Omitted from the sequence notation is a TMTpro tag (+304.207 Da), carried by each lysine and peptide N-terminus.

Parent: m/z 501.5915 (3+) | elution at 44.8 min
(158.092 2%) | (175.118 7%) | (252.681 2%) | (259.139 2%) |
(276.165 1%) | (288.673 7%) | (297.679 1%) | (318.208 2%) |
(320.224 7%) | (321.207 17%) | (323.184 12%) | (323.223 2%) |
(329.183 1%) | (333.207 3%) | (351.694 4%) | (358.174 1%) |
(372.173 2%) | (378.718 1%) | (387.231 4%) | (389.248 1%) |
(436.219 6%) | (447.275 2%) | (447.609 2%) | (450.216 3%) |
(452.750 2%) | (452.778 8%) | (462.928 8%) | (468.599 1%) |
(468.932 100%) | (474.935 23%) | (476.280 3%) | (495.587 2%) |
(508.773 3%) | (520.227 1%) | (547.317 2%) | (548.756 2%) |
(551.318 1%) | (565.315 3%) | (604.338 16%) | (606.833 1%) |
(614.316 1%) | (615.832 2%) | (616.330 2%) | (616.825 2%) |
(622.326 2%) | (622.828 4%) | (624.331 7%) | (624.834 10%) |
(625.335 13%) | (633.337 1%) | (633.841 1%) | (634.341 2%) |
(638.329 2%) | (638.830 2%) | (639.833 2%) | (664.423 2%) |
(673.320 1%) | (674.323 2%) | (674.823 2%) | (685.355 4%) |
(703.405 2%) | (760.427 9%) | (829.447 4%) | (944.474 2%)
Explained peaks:
175.12  y1
276.17  y2
389.25  y3
476.28  y4
547.32  y5
604.34  y6
703.41  y7
760.43  y8
288.67  b2 2+
372.17  b3 2+
450.22  b5 2+
158.09  y1-NH3
259.14  y2-NH3
829.45  y9-H3PO4
944.47  y10-H3PO4
323.18  b3-H3PO4 2+
351.69  b4-H3PO4 2+
508.77  b8-H3PO4 2+
548.76  b8-H2O 2+
565.32  b9-H3PO4 2+
615.83  b10-H3PO4 2+
468.93  parent-H3PO4 3+
495.59  parent-H2O 3+
616.33  b10-H3PO4 2+ 13C
Top hit: RDS(ph)GVGASLTR - confident, 99%
Molecular formula: C52[13C]7H105N18[15N]2O23P; Mass error: -3.2 ppm; Share of listed intensity explained: 55%; Bonds covered: 9 of 10; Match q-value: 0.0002; Precursor neutral mass: 1501.753 Da

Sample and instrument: Sample conditions: fraction: 5. Protease used: trypsin. Peptides were fragmented with HCD.